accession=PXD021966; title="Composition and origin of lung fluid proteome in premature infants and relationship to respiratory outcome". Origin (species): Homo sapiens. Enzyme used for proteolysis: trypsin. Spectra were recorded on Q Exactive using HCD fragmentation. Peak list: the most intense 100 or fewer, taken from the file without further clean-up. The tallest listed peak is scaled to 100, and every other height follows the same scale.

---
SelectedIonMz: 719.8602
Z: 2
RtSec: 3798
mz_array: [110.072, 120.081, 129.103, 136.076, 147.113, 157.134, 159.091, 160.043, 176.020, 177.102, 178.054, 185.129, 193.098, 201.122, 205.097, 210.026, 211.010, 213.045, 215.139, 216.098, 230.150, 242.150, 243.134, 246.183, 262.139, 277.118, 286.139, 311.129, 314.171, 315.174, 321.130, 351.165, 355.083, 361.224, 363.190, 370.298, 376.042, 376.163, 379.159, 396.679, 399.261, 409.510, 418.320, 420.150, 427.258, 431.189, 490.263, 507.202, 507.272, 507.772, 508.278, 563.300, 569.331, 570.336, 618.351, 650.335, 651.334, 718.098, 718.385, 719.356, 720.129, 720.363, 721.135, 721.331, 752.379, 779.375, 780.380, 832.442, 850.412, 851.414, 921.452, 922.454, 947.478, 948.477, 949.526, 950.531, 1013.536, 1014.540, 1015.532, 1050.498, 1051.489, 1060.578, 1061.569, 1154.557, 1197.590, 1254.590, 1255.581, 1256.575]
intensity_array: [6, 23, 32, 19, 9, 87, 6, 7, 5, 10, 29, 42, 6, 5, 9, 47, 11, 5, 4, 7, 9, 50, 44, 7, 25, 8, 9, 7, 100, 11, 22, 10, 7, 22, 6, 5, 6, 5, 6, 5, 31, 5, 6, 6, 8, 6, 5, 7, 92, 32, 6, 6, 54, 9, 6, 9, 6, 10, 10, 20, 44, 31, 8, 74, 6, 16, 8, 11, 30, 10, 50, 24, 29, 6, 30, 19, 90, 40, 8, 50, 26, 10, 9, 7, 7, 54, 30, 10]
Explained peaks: 262.139 -> y2 +KD, 363.190 -> y3 +T, 563.300 -> y5 +SL, 650.335 -> y6 +S, 779.375 -> y7 +E, 850.412 -> y8 +A, 921.452 -> y9 +A, 1050.498 -> y10 +E, 1254.590 -> y12 +GF, 185.129 -> b2 +AL, 242.150 -> b3 +G, 157.134 -> a2, 120.081 -> Imm-F, 651.334 -> y6 iso1, 780.380 -> y7 iso1, 851.414 -> y8 iso1, 922.454 -> y9 iso1
Leading candidate: ALGFEAAESSLTKD
Match confidence: firm, 99%
Mods: none
Mass error: +4.9 ppm
Bonds covered: 10 of 13
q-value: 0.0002
Organism: Homo sapiens
Neutral mass: 1437.706 Da
Order taken from the database: A1-L2, S10-L11, K13-D14